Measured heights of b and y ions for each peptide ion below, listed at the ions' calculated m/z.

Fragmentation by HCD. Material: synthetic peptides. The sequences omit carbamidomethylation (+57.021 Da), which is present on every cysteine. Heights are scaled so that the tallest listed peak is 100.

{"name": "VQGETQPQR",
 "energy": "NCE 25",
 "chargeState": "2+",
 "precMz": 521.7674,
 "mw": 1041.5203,
 "peaks": [[175.119, 6, "y1"], [228.134, 49, "b2"], [285.156, 4, "b3"], [315.172, 2, "y5^2+"], [400.230, 22, "y3"], [414.198, 4, "b4"], [472.233, 20, "y8^2+"], [528.289, 3, "y4"], [629.337, 12, "y5"], [643.305, 6, "b6"], [758.379, 4, "y6"], [815.401, 100, "y7"], [943.459, 2, "y8"]]}

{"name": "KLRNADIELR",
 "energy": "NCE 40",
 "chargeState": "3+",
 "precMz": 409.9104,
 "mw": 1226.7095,
 "peaks": [[175.119, 73, "y1"], [199.647, 1, "b3^2+"], [242.186, 1, "b2"], [256.669, 2, "b4^2+"], [265.668, 1, "y4^2+"], [288.203, 100, "y2"], [292.187, 2, "b5^2+"], [349.701, 7, "b6^2+"], [398.287, 2, "b3"], [406.243, 1, "b7^2+"], [417.246, 43, "y3"], [493.773, 10, "y8^2+"], [512.330, 3, "b4"], [530.330, 38, "y4"], [550.315, 44, "y9^2+"], [583.367, 3, "b5"], [645.357, 12, "y5"], [698.394, 11, "b6"], [716.394, 5, "y6"], [830.437, 12, "y7"]]}

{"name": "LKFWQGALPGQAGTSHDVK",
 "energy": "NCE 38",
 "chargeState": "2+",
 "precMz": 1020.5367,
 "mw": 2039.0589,
 "peaks": [[147.113, 13, "y1"], [242.186, 34, "b2"], [246.181, 4, "y2"], [361.208, 12, "y3"], [389.255, 40, "b3"], [498.267, 22, "y4"], [575.334, 6, "b4"], [585.299, 21, "y5"], [686.347, 5, "y6"], [703.393, 4, "b5"], [743.368, 26, "y7"], [814.405, 27, "y8"], [831.451, 6, "b7"], [944.535, 4, "b8"], [999.485, 16, "y10"], [1096.538, 100, "y11"], [1209.622, 10, "y12"], [1337.681, 16, "y14"]]}

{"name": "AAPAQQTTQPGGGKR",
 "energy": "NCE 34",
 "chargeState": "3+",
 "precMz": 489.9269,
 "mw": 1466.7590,
 "peaks": [[143.081, 8, "b2"], [175.119, 9, "y1"], [209.132, 1, "y4^2+"], [286.169, 40, "y6^2+"], [417.257, 2, "y4"], [451.246, 1, "y9^2+"], [474.278, 21, "y5"], [571.331, 100, "y6"], [579.305, 2, "y11^2+"], [614.823, 2, "y12^2+"], [663.350, 9, "y13^2+"], [699.390, 9, "y7"], [800.437, 6, "y8"], [901.485, 7, "y9"], [1029.544, 5, "y10"]]}

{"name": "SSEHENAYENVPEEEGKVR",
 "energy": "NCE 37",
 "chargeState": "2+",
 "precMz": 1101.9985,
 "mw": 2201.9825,
 "peaks": [[175.119, 19, "y1"], [274.187, 8, "y2"], [441.173, 42, "b4"], [459.304, 34, "y4"], [570.215, 41, "b5"], [588.346, 20, "y5"], [684.258, 25, "b6"], [717.389, 20, "y6"], [755.295, 29, "b7"], [846.432, 5, "y7"], [918.359, 10, "b8"], [943.484, 100, "y8"], [1042.553, 18, "y9"], [1047.401, 10, "b9"], [1156.596, 30, "y10"], [1161.444, 11, "b10"], [1285.638, 23, "y11"], [1448.702, 29, "y12"], [1519.739, 16, "y13"], [1633.782, 20, "y14"], [1762.824, 5, "y15"]]}

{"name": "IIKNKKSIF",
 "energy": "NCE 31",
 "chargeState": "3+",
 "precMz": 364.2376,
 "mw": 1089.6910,
 "peaks": [[166.086, 100, "y1"], [227.175, 6, "b2"], [279.170, 9, "y2"], [406.771, 18, "b7^2+"], [432.769, 54, "y7^2+"], [469.313, 4, "b4"], [489.311, 29, "y8^2+"], [494.297, 26, "y4"], [622.392, 15, "y5"], [736.435, 40, "y6"], [812.535, 14, "b7"], [864.530, 21, "y7"]]}

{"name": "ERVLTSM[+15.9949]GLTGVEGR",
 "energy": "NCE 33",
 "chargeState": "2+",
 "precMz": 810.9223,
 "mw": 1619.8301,
 "peaks": [[175.119, 72, "y1"], [232.140, 100, "y2"], [286.151, 42, "b2"], [385.219, 28, "b3"], [517.273, 32, "y5"], [746.401, 38, "y14^2+"], [1003.524, 23, "b9"], [1104.572, 21, "b10"], [1389.704, 27, "b13"], [1446.726, 34, "b14"]]}

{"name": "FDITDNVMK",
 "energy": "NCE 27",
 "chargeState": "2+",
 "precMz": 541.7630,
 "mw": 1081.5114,
 "peaks": [[147.113, 10, "y1"], [263.103, 66, "b2"], [278.153, 10, "y2"], [376.187, 6, "b3"], [377.222, 2, "y3"], [410.715, 10, "y7^2+"], [477.234, 3, "b4"], [491.265, 8, "y4"], [592.261, 1, "b5"], [606.292, 24, "y5"], [707.339, 100, "y6"], [805.373, 2, "b7"], [820.423, 93, "y7"], [935.450, 48, "y8"]]}

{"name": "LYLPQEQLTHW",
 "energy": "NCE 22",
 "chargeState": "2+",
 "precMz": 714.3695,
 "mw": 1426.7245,
 "peaks": [[205.097, 2, "y1"], [277.155, 89, "b2"], [342.156, 3, "y2"], [390.239, 36, "b3"], [443.204, 3, "y3"], [471.227, 1, "y7^2+"], [487.292, 1, "b4"], [519.754, 100, "y8^2+"], [556.288, 4, "y4"], [576.296, 63, "y9^2+"], [612.325, 3, "b10^2+"], [615.350, 1, "b5"], [657.828, 3, "y10^2+"], [684.346, 3, "y5"], [744.393, 1, "b6"], [813.389, 4, "y6"], [872.451, 1, "b7"], [941.448, 3, "y7"], [985.535, 1, "b8"], [1038.500, 100, "y8"], [1086.583, 1, "b9"], [1151.584, 17, "y9"], [1314.648, 1, "y10"]]}

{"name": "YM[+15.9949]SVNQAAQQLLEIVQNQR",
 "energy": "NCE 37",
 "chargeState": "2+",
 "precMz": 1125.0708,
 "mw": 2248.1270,
 "peaks": [[175.119, 36, "y1"], [303.178, 26, "y2"], [311.106, 80, "b2"], [398.138, 34, "b3"], [417.220, 41, "y3"], [497.206, 6, "b4"], [545.279, 80, "y4"], [611.249, 12, "b5"], [644.347, 100, "y5"], [739.308, 6, "b6"], [757.432, 74, "y6"], [810.345, 6, "b7"], [881.382, 3, "b8"], [886.474, 72, "y7"], [999.558, 60, "y8"], [1112.642, 52, "y9"], [1137.499, 2, "b10"], [1240.701, 41, "y10"], [1368.759, 41, "y11"], [1439.797, 63, "y12"], [1510.834, 47, "y13"], [1638.892, 11, "y14"], [1752.935, 19, "y15"], [1852.004, 2, "y16"], [1939.036, 4, "y17"]]}

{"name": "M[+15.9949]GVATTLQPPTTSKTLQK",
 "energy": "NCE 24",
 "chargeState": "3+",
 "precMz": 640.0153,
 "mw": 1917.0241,
 "peaks": [[147.113, 2, "y1"], [205.064, 15, "b2"], [304.133, 43, "b3"], [375.170, 8, "b4"], [453.766, 1, "y8^2+"], [476.217, 3, "b5"], [489.303, 1, "y4"], [502.293, 2, "y9^2+"], [550.819, 100, "y10^2+"], [577.265, 5, "b6"], [614.848, 6, "y11^2+"], [671.390, 6, "y12^2+"], [690.349, 3, "b7"], [704.430, 1, "y6"], [721.914, 15, "y13^2+"], [772.438, 30, "y14^2+"], [805.478, 1, "y7"], [807.957, 88, "y15^2+"], [818.408, 8, "b8"], [857.491, 8, "y16^2+"], [886.002, 7, "y17^2+"], [906.525, 1, "y8"], [1003.578, 8, "y9"], [1100.631, 35, "y10"], [1228.690, 1, "y11"]]}

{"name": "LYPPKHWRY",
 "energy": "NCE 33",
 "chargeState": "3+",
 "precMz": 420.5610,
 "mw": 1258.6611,
 "peaks": [[182.081, 2, "y1"], [277.155, 6, "b2"], [331.164, 21, "y4^2+"], [338.182, 3, "y2"], [395.211, 9, "y5^2+"], [443.738, 63, "y6^2+"], [492.264, 100, "y7^2+"], [524.262, 20, "y3"], [573.796, 1, "y8^2+"], [661.320, 56, "y4"], [789.415, 25, "y5"], [886.468, 70, "y6"]]}

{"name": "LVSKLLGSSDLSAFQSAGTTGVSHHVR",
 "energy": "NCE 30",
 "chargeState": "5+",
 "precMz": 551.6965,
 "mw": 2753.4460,
 "peaks": [[175.119, 17, "y1"], [213.160, 27, "b2"], [274.187, 10, "y2"], [274.656, 2, "y4^2+"], [300.192, 1, "b3"], [318.172, 2, "y5^2+"], [367.706, 2, "y6^2+"], [396.217, 13, "y7^2+"], [411.246, 18, "y3"], [428.287, 3, "b4"], [446.741, 21, "y8^2+"], [495.252, 7, "y14^3+"], [497.265, 10, "y9^2+"], [500.787, 11, "b10^2+"], [525.776, 73, "y10^2+"], [541.371, 6, "b5"], [548.305, 18, "y4"], [557.329, 7, "b11^2+"], [561.294, 41, "y11^2+"], [600.845, 10, "b12^2+"], [604.810, 100, "y12^2+"], [635.337, 40, "y5"], [654.455, 15, "b6"], [668.839, 22, "y13^2+"], [711.476, 2, "b7"], [734.406, 11, "y6"], [742.374, 11, "y14^2+"], [777.892, 2, "y15^2+"], [791.427, 31, "y7"], [798.508, 4, "b8"], [821.408, 6, "y16^2+"], [892.475, 19, "y8"], [993.522, 2, "y9"], [1000.567, 19, "b10"], [1050.544, 7, "y10"], [1060.565, 7, "b22^2+"], [1121.581, 2, "y11"], [1208.613, 2, "y12"], [1271.721, 2, "b13"]]}

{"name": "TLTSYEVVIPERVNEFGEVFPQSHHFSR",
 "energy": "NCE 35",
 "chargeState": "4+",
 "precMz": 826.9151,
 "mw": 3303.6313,
 "peaks": [[175.119, 28, "y1"], [215.139, 77, "b2"], [262.151, 12, "y2"], [316.187, 12, "b3"], [409.219, 17, "y3"], [498.244, 82, "y8^2+"], [546.278, 24, "y4"], [571.778, 23, "y9^2+"], [621.312, 11, "y10^2+"], [683.337, 13, "y5"], [714.344, 4, "y12^2+"], [767.038, 12, "y19^3+"], [770.369, 20, "y6"], [804.733, 9, "y20^3+"], [837.756, 6, "y21^3+"], [870.779, 5, "y22^3+"], [893.461, 6, "b8"], [898.428, 16, "y7"], [995.481, 100, "y8"], [1142.549, 28, "y9"], [1150.054, 49, "y19^2+"], [1206.596, 20, "y20^2+"], [1241.617, 11, "y10"], [1256.130, 21, "y21^2+"], [1305.664, 19, "y22^2+"], [1427.682, 7, "y12"]]}